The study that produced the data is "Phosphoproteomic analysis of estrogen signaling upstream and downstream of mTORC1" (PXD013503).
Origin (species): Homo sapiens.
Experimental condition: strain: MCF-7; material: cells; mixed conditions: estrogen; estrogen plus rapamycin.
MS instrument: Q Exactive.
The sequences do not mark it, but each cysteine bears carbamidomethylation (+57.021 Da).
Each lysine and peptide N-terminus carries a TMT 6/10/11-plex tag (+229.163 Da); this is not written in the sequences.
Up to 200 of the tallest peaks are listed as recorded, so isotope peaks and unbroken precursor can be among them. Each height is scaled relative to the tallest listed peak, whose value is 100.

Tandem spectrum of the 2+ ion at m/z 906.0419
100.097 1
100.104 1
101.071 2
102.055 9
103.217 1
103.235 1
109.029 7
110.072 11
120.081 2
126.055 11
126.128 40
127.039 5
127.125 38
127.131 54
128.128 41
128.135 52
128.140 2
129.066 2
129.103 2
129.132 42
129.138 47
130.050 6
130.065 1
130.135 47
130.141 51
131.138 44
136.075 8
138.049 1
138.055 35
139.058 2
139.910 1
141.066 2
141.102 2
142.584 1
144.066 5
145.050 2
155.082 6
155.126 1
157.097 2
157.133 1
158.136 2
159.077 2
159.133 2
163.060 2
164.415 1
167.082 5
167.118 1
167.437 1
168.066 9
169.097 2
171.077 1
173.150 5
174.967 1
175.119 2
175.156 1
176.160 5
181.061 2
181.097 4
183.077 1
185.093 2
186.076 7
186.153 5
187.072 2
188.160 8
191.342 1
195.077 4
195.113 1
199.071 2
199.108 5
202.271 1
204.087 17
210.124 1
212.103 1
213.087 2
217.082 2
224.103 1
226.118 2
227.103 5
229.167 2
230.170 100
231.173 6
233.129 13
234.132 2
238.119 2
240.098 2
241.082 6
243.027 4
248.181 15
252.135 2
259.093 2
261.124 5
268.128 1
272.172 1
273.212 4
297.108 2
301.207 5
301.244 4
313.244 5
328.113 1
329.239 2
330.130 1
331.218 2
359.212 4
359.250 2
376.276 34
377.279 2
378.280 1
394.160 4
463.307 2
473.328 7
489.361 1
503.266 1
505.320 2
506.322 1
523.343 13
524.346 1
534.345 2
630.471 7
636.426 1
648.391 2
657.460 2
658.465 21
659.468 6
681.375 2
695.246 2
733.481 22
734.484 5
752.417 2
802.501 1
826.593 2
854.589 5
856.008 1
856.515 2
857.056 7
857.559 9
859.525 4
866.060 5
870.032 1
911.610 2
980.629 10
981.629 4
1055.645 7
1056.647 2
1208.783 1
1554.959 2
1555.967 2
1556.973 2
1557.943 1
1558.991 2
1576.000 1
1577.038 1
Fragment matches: 376.276: y1; 523.343: y2; 636.426: y3; 733.481: y4; 301.207: b1; 658.465: b2; 854.589: b4; 911.610: b5; 359.250: y1-NH3; 802.501: y5-H3PO4; 859.525: y6-H3PO4; 1055.645: y8-H3PO4; 980.629: b6-H3PO4; 273.212: a1; 630.471: a2; 826.593: a4; 857.056: precursor-H3PO4++; 120.081: imm(F); 230.170: cleaved tag; 126.128: tag reporter; 127.125: tag reporter; 127.131: tag reporter; 128.128: tag reporter; 128.135: tag reporter; 128.140: tag reporter; 129.132: tag reporter; 129.138: tag reporter; 130.135: tag reporter; 130.141: tag reporter; 131.138: tag reporter; 231.173: cleaved tag isotope; 377.279: y1 isotope; 378.280: y1 2nd isotope; 524.346: y2 isotope; 659.468: b2 isotope; 734.484: y4 isotope; 857.559: precursor-H3PO4++ isotope; 981.629: b6-H3PO4 isotope; 1056.647: y8-H3PO4 isotope
Matches:
- AKPVGS(ph)PLFK | 99%
Theoretical neutral mass: 1810.0726 Da; Matched intensity: 66%; Backbone bonds with an ion: 8 of 9; Species: Homo sapiens; Neutral mass: 1810.069 Da; Order taken from the database: P3-V4